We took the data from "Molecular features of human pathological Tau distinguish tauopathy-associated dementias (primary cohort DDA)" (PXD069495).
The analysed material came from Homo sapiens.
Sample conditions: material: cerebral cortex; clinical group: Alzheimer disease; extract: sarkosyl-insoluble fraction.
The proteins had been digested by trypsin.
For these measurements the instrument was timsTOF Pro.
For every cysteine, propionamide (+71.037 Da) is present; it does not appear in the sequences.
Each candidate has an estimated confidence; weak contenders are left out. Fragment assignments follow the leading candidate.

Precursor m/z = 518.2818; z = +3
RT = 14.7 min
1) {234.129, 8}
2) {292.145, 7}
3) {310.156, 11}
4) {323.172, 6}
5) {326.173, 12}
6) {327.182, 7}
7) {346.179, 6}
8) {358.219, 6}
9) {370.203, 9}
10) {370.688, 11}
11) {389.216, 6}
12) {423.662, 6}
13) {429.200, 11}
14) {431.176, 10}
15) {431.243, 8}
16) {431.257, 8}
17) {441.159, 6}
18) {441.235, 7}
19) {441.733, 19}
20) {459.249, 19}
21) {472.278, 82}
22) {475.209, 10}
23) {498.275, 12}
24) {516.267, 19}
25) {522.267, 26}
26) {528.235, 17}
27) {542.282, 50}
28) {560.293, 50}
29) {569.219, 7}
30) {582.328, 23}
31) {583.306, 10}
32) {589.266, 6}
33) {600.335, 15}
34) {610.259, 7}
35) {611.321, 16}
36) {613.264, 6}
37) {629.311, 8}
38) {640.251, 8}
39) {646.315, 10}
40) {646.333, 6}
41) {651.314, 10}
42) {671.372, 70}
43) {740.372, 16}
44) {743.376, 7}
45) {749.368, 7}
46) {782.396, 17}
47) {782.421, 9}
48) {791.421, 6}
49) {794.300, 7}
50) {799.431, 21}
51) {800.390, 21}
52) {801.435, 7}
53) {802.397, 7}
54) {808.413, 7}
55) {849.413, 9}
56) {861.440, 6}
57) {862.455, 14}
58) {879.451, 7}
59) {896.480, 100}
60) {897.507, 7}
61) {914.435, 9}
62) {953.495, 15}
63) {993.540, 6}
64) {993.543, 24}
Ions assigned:
896.480	y8
472.278	y4
671.372	y6
542.282	b5-H2O
560.293	b5
522.267	PPQAQ internal
582.328	y5-H2O
799.431	y7
459.249	b4
441.733	b8^2
600.335	y5
953.495	b9
326.173	PEV internal
651.314	PQAQPE internal
441.235	b4-H2O
879.451	y8-NH3
327.182	y6-H2O^2
993.540	y9
323.172	PPQ internal
Shortlist: {"IHHATPPQAQPEVK": "firm"}
Elemental formula: C69H109N21O20; Calculated mass: 1551.8158 Da; Precursor mass error: +5.0 ppm; Share of listed intensity explained: 56%; Bonds covered: 7 of 13; Source protein: Coiled-coil domain-containing protein 92 (CCDC92, Q53HC0); Location: 295-308; Observed mass: 1551.824 Da